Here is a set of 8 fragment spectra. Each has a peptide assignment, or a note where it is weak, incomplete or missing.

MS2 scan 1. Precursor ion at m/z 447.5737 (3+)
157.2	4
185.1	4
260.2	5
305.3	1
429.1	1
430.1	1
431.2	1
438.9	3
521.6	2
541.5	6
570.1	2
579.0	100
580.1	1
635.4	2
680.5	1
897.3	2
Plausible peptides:
1) AIDEIHATTD[Methyl]IK | less likely
2) AIDE[Methyl]IHATTDIK | less likely
The peaks do not settle the modification site.
Precursor neutral mass: 1339.699 Da
Peaks accounted for, taking the likeliest candidate:
157.2 → a2
185.1 → b2
260.2 → y2
521.6 → y9++
541.5 → b10++
579.0 → y10++

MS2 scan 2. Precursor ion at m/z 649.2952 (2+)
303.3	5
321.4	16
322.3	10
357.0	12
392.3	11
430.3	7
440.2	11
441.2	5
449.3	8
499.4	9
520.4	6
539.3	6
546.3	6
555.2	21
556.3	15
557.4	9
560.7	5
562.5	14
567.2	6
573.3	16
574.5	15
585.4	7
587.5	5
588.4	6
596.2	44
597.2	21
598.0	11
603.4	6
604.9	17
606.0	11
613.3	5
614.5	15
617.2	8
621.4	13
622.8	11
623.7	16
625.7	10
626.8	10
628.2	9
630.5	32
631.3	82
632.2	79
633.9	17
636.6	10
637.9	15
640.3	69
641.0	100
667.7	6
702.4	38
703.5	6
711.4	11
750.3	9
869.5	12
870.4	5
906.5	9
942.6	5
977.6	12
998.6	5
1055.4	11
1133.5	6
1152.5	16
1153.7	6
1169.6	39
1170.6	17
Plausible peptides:
1) KNGESADGFAC[Propionamide]K | more likely than not
Precursor neutral mass: 1296.576 Da
Peaks accounted for:
303.3 → y2-H2O
321.4 → y2
392.3 → y3
499.4 → b5-NH3
539.3 → y4
585.4 → y11++
587.5 → b6
596.2 → y5
597.2 → y5 iso1
640.3 → parent-H2O++
702.4 → b7
703.5 → b7 iso1
711.4 → y6
869.5 → y8
870.4 → y8 iso1
906.5 → b9
977.6 → b10
998.6 → y9
1055.4 → y10
1133.5 → b11-H2O
1169.6 → y11
1170.6 → y11 iso1

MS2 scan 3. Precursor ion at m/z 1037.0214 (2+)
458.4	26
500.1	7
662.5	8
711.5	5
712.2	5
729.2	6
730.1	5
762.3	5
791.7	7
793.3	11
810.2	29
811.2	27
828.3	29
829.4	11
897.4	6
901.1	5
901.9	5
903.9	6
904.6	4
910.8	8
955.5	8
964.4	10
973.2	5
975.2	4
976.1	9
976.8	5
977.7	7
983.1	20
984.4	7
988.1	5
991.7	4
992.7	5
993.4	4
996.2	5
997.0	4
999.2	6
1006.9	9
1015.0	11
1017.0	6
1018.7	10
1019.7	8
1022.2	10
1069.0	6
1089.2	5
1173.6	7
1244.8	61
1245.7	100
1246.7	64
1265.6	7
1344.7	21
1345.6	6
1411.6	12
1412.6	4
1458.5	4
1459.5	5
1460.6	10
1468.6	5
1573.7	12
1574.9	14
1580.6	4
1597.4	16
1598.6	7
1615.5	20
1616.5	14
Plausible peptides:
1) VDATLNDVPDEIQ[Deamidated]GFPTIK | almost certain
Precursor mass error: -1.5 ppm; Bonds covered: 7 of 18; Precursor neutral mass: 2072.028 Da
Peaks accounted for:
458.4 → y4
500.1 → b5
712.2 → b7-NH3
729.2 → b7
828.3 → b8
829.4 → b8 iso1
904.6 → y8
1245.7 → y11
1246.7 → y11 iso1
1265.6 → b12-NH3
1344.7 → y12
1345.6 → y12 iso1
1411.6 → b13
1412.6 → b13 iso1
1468.6 → b14
1573.7 → y14
1574.9 → y14 iso1

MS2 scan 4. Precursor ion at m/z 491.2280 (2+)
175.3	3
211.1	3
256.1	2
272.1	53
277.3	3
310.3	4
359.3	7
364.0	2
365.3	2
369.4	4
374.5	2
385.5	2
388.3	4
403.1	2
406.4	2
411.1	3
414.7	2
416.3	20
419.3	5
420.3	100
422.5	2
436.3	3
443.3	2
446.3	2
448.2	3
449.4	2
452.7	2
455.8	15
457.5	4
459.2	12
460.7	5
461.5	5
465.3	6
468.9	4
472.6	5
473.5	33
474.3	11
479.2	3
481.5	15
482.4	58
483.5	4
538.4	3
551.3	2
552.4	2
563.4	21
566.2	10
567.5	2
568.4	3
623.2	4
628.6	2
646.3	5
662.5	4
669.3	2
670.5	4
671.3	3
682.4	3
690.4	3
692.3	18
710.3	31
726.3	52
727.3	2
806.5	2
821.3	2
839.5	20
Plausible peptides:
1) AAIM[Dioxidation]M[Oxidation]GSPR | highly likely
Precursor mass error: -0.5 ppm; Bonds covered: 8 of 8; Precursor neutral mass: 980.441 Da
Peaks accounted for:
175.3 → y1
272.1 → y2
359.3 → y3
416.3 → y4
419.3 → b4
420.3 → y7++
455.8 → y8++
482.4 → parent-H2O++
563.4 → y5
566.2 → b5
623.2 → b6
692.3 → b7-H2O
710.3 → b7
726.3 → y6
727.3 → y6 iso1
839.5 → y7

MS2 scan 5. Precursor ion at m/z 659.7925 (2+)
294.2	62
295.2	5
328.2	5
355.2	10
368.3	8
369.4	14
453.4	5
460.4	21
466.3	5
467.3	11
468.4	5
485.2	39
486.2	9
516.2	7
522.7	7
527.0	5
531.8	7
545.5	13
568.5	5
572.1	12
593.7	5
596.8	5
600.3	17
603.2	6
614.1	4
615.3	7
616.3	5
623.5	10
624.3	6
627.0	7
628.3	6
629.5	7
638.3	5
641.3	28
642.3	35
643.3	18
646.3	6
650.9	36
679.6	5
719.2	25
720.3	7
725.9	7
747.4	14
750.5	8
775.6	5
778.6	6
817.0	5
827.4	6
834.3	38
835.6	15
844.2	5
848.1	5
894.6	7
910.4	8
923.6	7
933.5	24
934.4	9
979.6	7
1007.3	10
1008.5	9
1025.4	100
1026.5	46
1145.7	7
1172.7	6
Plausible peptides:
1) C[Carbamidomethyl]N[Ammonia-loss]KVDFYDFK | more likely than not
Precursor neutral mass: 1317.570 Da
Peaks accounted for:
294.2 → y2
467.3 → b4-H2O or y7++
485.2 → b4
486.2 → b4 iso1
572.1 → y4
600.3 → b5
650.9 → parent-H2O++
719.2 → y5
720.3 → y5 iso1
747.4 → b6
834.3 → y6
910.4 → b7
933.5 → y7
934.4 → y7 iso1
1007.3 → b8-H2O
1025.4 → b8
1026.5 → b8 iso1

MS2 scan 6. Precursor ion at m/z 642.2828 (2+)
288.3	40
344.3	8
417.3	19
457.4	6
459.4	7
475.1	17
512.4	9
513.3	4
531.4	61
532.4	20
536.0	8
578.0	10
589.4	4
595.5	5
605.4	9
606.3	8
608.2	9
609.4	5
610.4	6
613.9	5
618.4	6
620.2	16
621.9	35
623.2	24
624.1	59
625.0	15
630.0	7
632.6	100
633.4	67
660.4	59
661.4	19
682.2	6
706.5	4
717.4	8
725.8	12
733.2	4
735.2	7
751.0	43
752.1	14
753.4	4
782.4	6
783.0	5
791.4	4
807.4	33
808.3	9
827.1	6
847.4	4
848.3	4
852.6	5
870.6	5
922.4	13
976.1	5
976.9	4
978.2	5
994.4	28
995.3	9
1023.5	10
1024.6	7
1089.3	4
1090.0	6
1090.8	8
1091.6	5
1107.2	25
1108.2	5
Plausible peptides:
1) Q[Deamidated]MTDFENELR | highly likely
Precursor mass error: +0.8 ppm; Bonds covered: 8 of 9; Precursor neutral mass: 1282.551 Da
Peaks accounted for:
288.3 → y2
344.3 → b3-H2O
417.3 → y3
512.4 → y8++
531.4 → y4
532.4 → y4 iso1
578.0 → y9++
660.4 → y5
661.4 → y5 iso1
735.2 → b6-H2O
753.4 → b6
807.4 → y6
808.3 → y6 iso1
922.4 → y7
1023.5 → y8
1024.6 → y8 iso1

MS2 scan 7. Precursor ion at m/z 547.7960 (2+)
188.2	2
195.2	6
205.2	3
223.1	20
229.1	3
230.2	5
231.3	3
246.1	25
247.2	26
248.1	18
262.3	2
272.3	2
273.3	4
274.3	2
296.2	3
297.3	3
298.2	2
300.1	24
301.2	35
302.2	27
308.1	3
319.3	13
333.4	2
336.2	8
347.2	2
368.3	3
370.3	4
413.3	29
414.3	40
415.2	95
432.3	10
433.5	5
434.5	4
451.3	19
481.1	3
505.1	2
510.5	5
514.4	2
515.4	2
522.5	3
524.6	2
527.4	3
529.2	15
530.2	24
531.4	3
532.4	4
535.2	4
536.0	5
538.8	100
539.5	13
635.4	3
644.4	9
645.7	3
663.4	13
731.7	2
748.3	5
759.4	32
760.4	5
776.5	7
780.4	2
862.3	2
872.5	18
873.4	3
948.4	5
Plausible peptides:
1) [Formyl]-GHLDVLIGDK | highly likely
Precursor mass error: +0.6 ppm; Bonds covered: 5 of 9; Precursor neutral mass: 1093.577 Da
Peaks accounted for:
205.2 → b2-H2O
223.1 → b2
301.2 → y3-H2O
308.1 → a3
319.3 → y3
336.2 → b3
432.3 → y4
451.3 → b4
527.4 → y5-H2O
538.8 → parent-H2O++
635.4 → a6
644.4 → y6
663.4 → b6
759.4 → y7
760.4 → y7 iso1
776.5 → b7
872.5 → y8
873.4 → y8 iso1

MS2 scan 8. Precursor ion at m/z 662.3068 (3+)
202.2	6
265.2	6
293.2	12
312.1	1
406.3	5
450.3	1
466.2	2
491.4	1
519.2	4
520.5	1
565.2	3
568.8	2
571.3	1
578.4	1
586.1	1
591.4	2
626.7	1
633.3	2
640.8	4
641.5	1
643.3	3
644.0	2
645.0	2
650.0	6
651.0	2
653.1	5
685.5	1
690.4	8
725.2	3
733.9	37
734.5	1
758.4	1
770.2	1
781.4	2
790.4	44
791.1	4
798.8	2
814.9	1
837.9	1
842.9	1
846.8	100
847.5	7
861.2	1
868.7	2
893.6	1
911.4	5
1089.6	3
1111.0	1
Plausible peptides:
1) YEILSNEASGM[Oxidation]LFSDHR | more likely than not
Precursor neutral mass: 1983.899 Da
Peaks accounted for:
265.2 → a2
293.2 → b2
406.3 → b3
519.2 → b4
565.2 → y15+++
633.3 → y11++
643.3 → y5-H2O
690.4 → y12++
733.9 → y13++
790.4 → y14++
846.8 → y15++
911.4 → y16++

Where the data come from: This sample is of Verticillium longisporum origin. Conditions of this sample: strain: Vl43; material: culture supernatant (exoproteome); medium: simulated xylem medium; time: 4 days in test medium after 4 days pre-culture. The protease here was trypsin. Instrument: LTQ Orbitrap Velos; fragmentation: CID. Fragments were measured at unit resolution, so match them within 0.5 m/z.